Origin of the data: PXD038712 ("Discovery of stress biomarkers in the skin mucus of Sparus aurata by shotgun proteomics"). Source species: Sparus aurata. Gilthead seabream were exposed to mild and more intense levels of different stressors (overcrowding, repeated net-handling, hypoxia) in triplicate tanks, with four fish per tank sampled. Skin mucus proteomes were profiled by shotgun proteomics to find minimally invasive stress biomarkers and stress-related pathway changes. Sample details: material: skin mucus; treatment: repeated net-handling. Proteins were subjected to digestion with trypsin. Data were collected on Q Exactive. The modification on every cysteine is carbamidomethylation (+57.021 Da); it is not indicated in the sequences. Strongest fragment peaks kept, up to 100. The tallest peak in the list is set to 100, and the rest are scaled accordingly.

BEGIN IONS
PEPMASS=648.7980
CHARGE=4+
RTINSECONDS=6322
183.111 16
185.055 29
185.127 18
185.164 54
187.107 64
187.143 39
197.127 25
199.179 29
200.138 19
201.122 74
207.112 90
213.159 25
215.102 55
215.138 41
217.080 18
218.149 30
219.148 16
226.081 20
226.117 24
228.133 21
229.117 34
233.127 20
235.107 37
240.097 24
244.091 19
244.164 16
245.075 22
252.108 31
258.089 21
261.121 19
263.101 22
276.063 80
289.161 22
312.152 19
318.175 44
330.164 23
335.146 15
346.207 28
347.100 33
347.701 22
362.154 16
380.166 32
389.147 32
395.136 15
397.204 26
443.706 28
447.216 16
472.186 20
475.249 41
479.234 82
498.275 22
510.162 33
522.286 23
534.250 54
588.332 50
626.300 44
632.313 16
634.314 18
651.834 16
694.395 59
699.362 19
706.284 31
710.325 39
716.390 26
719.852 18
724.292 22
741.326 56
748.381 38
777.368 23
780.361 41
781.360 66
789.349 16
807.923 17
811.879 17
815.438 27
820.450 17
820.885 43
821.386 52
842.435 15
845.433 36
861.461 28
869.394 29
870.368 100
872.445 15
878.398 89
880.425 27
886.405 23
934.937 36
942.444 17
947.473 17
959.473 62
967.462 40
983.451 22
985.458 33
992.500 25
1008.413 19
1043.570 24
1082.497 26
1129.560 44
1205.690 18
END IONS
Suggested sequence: YACDLTLDSDTAHHMLTLSEGNK (confidence 0.99)
PTMs: only the fixed ones
Elemental formula: C108H170N30O40S2
Theoretical neutral mass: 2591.1632 Da
Matched intensity: 29%
Bonds covered: 16 of 22
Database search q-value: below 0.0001
Protein match: B30.2/SPRY domain-containing protein (LOC115570627, A0A671Y2X0)
Protein's organism: Sparus aurata
Measured neutral mass: 2591.163 Da
Annotated peaks:
* 207.112 = a2
* 878.398 = y16++
* 534.250 = y5
* 821.386 = y15++ 13C
* 318.175 = y3
* 1129.560 = y10
* 820.885 = y15++
* 748.381 = y7
* 235.107 = b2
* 934.937 = y17++
* 510.162 = b4
* 347.100 = internal ACD
* 985.458 = y18++
* 389.147 = internal CDL
* 706.284 = b6-H2O
* 869.394 = y16-H2O++
* 861.461 = y8
* 992.500 = y9
* 330.164 = internal DLT
* 777.368 = y14++
* 724.292 = b6
* 312.152 = internal DLT-H2O
* 719.852 = y13++
* 811.879 = y15-H2O++
* 447.216 = y4
* 395.136 = b3